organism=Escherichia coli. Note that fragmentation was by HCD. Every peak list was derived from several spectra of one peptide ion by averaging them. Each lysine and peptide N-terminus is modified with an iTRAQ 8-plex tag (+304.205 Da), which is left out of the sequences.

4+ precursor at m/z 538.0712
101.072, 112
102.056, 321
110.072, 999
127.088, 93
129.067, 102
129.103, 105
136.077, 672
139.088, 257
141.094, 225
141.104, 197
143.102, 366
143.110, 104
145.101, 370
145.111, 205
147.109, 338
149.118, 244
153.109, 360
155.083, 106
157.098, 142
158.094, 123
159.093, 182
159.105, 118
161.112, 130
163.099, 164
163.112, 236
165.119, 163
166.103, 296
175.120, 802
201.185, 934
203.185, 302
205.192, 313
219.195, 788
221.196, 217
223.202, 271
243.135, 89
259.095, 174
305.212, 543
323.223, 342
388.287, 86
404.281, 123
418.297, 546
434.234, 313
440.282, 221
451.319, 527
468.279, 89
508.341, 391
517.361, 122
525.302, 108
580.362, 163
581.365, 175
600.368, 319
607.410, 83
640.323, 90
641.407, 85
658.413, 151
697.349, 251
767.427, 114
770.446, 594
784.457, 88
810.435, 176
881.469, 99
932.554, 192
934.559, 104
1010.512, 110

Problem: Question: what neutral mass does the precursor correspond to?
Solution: Multiplying (m/z − 1.00728) by 4 gives a neutral mass of 2148.256 Da.

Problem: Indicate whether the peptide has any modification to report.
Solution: No modifications to list.

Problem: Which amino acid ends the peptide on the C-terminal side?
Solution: K, lysine.

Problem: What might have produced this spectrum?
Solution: IYADKLEQEK
Est. probability: 99%
Not ruled out: n/a

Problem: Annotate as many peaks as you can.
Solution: 136.08 [imm(Y)], 418.30 [b(1)], 305.21 [intact tag], 451.32 [y(1)], 102.06 [imm(E)], 600.37 [b(5)++], 581.37 [b(2)], 580.36 [y(2)], 767.43 [b(4)], 101.07 [imm(Q)]